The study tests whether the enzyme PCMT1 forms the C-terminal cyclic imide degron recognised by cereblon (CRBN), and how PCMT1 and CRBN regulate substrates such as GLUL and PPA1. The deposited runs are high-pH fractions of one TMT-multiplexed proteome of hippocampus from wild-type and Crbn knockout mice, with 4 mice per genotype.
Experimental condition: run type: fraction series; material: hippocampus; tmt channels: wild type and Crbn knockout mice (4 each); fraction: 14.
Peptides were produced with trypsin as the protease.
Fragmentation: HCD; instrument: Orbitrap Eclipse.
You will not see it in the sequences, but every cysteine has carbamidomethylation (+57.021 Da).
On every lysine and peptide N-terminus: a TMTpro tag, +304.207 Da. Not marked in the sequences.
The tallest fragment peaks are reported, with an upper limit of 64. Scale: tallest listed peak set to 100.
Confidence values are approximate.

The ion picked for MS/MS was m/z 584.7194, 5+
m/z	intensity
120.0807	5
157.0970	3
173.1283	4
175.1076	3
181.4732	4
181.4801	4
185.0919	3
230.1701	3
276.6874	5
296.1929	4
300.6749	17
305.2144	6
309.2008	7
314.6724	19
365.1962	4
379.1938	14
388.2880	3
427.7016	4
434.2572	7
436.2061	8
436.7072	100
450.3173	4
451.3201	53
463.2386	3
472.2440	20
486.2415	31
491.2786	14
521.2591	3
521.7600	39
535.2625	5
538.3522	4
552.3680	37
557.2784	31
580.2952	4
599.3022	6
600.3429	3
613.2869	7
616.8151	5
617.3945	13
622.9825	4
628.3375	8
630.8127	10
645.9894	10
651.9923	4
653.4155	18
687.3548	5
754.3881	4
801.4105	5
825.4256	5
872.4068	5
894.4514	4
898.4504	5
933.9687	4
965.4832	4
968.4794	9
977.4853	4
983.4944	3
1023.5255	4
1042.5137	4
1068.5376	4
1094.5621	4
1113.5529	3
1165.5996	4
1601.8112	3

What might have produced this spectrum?
EGHEDVAAFLLDHGASLSITTK, probability 99%

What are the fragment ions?
451.3201 y1; 552.3680 y2; 276.6874 y2^2; 653.4155 y3; 434.2572 b1; 491.2786 b2; 628.3375 b3; 314.6724 b3^2; 379.1938 b4^2; 872.4068 b5; 436.7072 b5^2; 486.2415 b6^2; 1042.5137 b7; 521.7600 b7^2; 1113.5529 b8; 557.2784 b8^2; 630.8127 b9^2; 687.3548 b10^2; 1601.8112 b12; 801.4105 b12^2; 580.2952 b13^3; 898.4504 b14^2; 599.3022 b14^3; 933.9687 b15^2; 622.9825 b15^3; 977.4853 b16^2; 651.9923 b16^3; 427.7016 b5-18^2; 968.4794 b16-18^2; 1068.5376 b18-18^2; 600.3429 a3; 120.0807 imm. F; 305.2144 tag ion

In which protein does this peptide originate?
Ankyrin-3 (ANK3, Q12955, Homo sapiens), residues 542 to 563 (other genes whose proteins hold it: 1).

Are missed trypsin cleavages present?
Zero.

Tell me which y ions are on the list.
y1, y2 and y3.